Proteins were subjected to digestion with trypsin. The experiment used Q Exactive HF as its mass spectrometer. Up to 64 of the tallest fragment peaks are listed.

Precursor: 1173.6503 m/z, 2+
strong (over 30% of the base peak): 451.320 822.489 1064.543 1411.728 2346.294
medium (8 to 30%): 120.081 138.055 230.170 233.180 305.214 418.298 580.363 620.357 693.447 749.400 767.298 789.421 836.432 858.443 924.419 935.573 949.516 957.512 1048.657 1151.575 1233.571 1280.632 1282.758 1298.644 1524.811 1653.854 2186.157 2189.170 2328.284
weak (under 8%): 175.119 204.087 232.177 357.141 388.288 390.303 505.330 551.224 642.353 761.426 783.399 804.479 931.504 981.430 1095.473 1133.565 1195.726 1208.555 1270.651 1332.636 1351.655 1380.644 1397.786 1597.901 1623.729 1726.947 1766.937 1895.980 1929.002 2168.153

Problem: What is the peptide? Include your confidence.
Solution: [TMTpro]-LSDESLDSFLIELEK[TMTpro]
Estimated confidence: 0.99

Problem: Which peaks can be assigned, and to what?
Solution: y1 at 451.320; y2 at 580.363; y3 at 693.447; y4 at 822.489; y5 at 935.573; y6 at 1048.657; y7 at 1195.726; y8 at 1282.758; y9 at 1397.786; y11 at 1597.901; y12 at 1726.947; y14 at 1929.002; b1 at 418.298; b2 at 505.330; b3 at 620.357; b4 at 749.400; b5 at 836.432; b6 at 949.516; b7 at 1064.543; b8 at 1151.575; b9 at 1298.644; b10 at 1411.728; b11 at 1524.811; b12 at 1653.854; b13 at 1766.937; b14 at 1895.980; y4-H2O at 804.479; b6-H2O at 931.504; b8-H2O at 1133.565; b9-H2O at 1280.632; a1 at 390.303; a9 at 1270.651; prec at 2346.294; imm F at 120.081; intact tag at 305.214

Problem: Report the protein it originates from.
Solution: Fam91a1 protein (Fam91a1, B2RYP3), residues 412 to 426.